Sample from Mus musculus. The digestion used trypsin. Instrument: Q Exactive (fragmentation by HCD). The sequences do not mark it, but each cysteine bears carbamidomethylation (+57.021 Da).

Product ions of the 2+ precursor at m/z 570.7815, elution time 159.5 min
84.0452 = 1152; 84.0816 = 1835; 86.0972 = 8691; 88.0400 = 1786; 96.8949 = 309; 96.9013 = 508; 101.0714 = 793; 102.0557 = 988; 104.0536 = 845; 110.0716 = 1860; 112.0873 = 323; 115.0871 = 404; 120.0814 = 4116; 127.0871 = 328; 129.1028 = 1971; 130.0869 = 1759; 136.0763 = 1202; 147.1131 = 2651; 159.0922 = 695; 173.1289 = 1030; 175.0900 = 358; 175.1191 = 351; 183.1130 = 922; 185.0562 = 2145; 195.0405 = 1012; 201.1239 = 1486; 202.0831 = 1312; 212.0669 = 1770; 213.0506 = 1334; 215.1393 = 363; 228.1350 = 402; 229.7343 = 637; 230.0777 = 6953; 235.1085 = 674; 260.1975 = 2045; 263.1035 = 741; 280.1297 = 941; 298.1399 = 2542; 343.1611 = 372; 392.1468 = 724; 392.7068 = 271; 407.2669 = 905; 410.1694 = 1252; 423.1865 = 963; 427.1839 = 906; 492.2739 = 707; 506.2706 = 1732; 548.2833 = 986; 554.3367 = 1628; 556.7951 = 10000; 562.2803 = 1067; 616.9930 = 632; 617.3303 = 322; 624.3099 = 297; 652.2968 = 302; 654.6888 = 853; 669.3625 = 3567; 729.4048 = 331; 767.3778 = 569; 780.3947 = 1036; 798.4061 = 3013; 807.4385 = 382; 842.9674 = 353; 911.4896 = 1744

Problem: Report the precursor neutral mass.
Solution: 1139.548 Da, which is the difference m/z − 1.00728 multiplied by 2.

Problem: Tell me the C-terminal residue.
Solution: It is lysine (K).

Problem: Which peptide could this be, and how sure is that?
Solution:
1. DNLEN(+0.98)FFIK (confidence 99%)

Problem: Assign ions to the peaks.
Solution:
- 84.0452: immonium E-H2O
- 84.0816: immonium K-NH3
- 86.0972: immonium L/I
- 88.0400: a1
- 102.0557: immonium E
- 120.0814: immonium F
- 129.1028: y1-H2O
- 130.0869: y1-NH3
- 147.1131: y1
- 202.0831: a2
- 212.0669: b2-H2O
- 213.0506: b2-NH3
- 228.1350: int NL
- 230.0777: b2
- 235.1085: int N(+0.98)F-CO
- 260.1975: y2
- 263.1035: int N(+0.98)F
- 343.1611: b3
- 392.1468: int EN(+0.98)F
- 407.2669: y3
- 410.1694: int N(+0.98)FF
- 554.3367: y4
- 669.3625: y5
- 780.3947: y6-H2O
- 798.4061: y6
- 911.4896: y7

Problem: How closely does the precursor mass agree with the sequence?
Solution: Expected m/z 570.7822; deviation -1.3 ppm.

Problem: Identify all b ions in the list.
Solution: b2 and b3.

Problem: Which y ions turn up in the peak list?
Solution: y1, y2, y3, y4, y5, y6 and y7.

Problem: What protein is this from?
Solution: UDP-glucuronosyltransferase 2B17 (Ugt2b17, P17717), residues 84 to 92; the same sequence is also encoded elsewhere (other genes: 2).